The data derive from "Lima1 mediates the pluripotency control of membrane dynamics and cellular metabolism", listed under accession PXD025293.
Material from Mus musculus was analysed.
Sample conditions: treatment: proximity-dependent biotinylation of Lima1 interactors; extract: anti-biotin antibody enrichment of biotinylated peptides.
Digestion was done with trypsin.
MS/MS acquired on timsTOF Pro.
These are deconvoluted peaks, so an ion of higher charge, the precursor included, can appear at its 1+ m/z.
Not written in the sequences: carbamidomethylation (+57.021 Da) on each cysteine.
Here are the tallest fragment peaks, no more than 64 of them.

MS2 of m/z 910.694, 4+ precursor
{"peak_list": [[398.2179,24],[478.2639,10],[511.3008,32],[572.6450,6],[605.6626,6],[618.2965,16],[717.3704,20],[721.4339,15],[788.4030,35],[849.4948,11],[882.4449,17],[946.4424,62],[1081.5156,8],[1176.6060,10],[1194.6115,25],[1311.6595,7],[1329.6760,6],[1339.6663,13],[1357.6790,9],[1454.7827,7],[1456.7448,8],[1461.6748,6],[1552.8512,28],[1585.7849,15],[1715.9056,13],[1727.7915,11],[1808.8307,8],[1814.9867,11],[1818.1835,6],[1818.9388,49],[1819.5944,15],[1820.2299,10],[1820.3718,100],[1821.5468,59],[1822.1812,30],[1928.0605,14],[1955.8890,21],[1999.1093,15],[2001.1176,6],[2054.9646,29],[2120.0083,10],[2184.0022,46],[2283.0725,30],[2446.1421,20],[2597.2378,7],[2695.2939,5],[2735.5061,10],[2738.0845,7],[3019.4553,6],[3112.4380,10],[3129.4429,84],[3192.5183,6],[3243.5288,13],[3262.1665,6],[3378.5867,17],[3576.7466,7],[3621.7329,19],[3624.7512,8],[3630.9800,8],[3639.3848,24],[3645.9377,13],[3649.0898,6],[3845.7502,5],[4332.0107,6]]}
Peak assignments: y4 (478.2639); y8 (946.4424); y12 (1461.6748); y14 +EH (1727.7915); y16 +DL (1955.8890); y17 +V (2054.9646); y18 +E (2184.0022); y19 +V (2283.0725); y20 +Y (2446.1421); y26 (3129.4429); y27 3+ +L (1081.5156); b3 +IFH (398.2179); b4 +L (511.3008); b6 +PL (721.4339); b7 +Q (849.4948); b10 +EDT (1194.6115); b11 +Y (1357.6790); b12 +V (1456.7448); b13 +E (1585.7849); y8-CH4SO (882.4449); y18-CH4SO (2120.0083); y26-NH3 (3112.4380); b10-H2O (1176.6060); b11-H2O (1339.6663); a11 (1329.6760); parent 2+ (1820.3718)
Sequences that fit:
#1 IFHLPLQEDTYVEVDLEHEWTVPSHM(+15.99)PFSK, probability 0.90
Chemical formula: C168H243N39O50S | Monoisotopic mass: 3638.7392 Da | Cleavages seen: 13 of 29 | From protein: Multifunctional protein CAD (Cad, B2RQC6) | Residues: 1739-1768 | Protein's organism: Mus musculus | Measured neutral mass: 3638.747 Da | Order taken from the database: I1-H3, P5-L6, E8-T10, D15-L16, E17-H18, E19-V22, P23-M26, P27-K30